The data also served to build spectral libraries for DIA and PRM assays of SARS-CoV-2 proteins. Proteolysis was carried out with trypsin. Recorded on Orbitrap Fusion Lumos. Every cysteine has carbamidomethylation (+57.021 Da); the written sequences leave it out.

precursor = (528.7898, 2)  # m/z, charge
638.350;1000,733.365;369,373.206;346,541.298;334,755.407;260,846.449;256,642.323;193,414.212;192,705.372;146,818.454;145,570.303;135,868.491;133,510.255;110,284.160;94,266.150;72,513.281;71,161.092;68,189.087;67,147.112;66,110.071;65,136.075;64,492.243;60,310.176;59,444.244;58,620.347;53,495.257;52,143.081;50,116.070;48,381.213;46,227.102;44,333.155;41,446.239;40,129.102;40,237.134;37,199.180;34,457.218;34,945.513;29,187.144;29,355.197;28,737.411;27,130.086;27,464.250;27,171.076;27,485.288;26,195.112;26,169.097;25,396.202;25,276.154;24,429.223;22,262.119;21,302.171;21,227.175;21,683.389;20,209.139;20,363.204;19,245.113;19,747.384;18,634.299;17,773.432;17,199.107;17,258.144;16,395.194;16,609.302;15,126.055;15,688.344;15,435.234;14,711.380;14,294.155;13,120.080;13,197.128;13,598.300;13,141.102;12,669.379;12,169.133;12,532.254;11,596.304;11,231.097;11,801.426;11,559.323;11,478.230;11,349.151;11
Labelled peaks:
| m/z | ion |
|---|---|
| 147.11 | y1 +K |
| 310.18 | y2 +Y |
| 381.21 | y3 +A |
| 495.26 | y4 +N |
| 642.32 | y5 +F |
| 755.41 | y6 +L |
| 868.49 | y7 +I |
| 189.09 | b2 +ST |
| 302.17 | b3 +I |
| 129.10 | y1-H2O |
| 130.09 | y1-NH3 |
| 363.20 | y3-H2O |
| 478.23 | y4-NH3 |
| 171.08 | b2-H2O |
| 284.16 | b3-H2O |
| 161.09 | a2 |
| 333.16 | int. FNA |
| 349.15 | int. NAY |
| 446.24 | int. LFNA |
| 120.08 | Imm-F |
| 136.08 | Imm-Y |
Candidate: STILFNAYK
Match confidence: 99%
Lower-ranked matches: none close
PTMs: none; Formula: C50H77N11O14; Mass error: -0.1 ppm; Bond coverage: 7 of 8; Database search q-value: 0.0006